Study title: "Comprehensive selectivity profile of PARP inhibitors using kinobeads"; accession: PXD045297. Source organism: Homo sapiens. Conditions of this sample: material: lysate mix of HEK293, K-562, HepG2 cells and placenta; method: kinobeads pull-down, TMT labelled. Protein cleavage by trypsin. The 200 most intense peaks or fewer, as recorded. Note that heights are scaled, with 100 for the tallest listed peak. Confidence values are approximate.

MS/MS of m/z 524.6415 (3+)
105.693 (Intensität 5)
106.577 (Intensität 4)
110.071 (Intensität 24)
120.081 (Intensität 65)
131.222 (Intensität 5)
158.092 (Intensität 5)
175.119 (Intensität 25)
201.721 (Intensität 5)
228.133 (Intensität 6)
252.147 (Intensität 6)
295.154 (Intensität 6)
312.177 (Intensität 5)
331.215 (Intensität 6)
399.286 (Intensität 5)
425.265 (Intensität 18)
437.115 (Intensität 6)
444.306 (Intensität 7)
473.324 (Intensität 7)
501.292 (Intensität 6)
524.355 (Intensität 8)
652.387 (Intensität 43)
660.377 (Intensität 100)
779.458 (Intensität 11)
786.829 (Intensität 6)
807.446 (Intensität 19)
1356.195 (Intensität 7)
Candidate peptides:
#1 (tmt)-TITDFINILHR (prob. 99%)
Modifications: a TMT 6/10/11-plex tag on the N-terminus
Precursor mass error: -0.5 ppm
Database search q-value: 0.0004
Measured neutral mass: 1570.903 Da
Peptide ends: one end was not made by the enzyme
Marked peaks: H immonium = 110.071 | F immonium = 120.081 | y1-NH3 = 158.092 | y1 = 175.119 | internal IN = 228.133 | y2-NH3 = 295.154 | y2 = 312.177 | b1 = 331.215 | y3 = 425.265 | b2 = 444.306 | y5 = 652.387 | b4 = 660.377 | b5 = 807.446